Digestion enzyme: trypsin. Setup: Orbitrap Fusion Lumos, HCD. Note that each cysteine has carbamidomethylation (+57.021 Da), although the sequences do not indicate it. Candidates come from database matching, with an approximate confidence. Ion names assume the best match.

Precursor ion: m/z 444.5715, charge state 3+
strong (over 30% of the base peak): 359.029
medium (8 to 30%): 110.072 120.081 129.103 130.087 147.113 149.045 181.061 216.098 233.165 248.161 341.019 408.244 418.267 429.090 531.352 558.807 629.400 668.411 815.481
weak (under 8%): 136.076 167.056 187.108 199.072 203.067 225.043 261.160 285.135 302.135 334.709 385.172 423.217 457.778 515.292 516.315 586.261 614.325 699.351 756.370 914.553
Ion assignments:
y1: 147.113
y2: 248.161
y4: 418.267
y5: 531.352
y6: 668.411
y6++: 334.709
y7: 815.481
y7++: 408.244
y8: 914.553
y8++: 457.778
y9++: 515.292
y10++: 558.807
b2: 216.098
y1-H2O: 129.103
y1-NH3: 130.087
y11-NH3++: 614.325
b2-NH3: 199.072
SD internal: 203.067
FH internal: 285.135
SDV internal: 302.135
H immonium: 110.072
F immonium: 120.081
Candidate sequences:
* SQSDVFHLGLTK | 99%
Mods: none
Chemical formula: C59H94N16O19
Intensity explained: 51%
Bonds covered: 9 of 11
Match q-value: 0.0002